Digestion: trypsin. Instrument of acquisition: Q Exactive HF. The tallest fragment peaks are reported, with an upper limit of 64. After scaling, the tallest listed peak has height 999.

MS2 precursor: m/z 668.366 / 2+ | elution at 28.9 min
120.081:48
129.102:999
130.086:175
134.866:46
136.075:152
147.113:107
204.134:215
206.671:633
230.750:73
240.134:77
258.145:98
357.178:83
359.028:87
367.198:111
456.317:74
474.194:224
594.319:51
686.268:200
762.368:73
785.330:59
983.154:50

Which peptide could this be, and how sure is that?
- KEIELENLYGK	99%

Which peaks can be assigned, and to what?
y1-H2O (129.102), y2 (204.134), y1-NH3 (130.086), imm Y (136.075), y3 (367.198), y1 (147.113), b2 (258.145), int. LEN (357.178), b2-H2O (240.134), y5 (594.319)

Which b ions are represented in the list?
b2.

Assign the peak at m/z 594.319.
For m/z 594.319, the assignment is y5: the last 5 residues (NLYGK), charge 1+.

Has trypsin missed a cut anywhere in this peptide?
It contains 1, located after K1.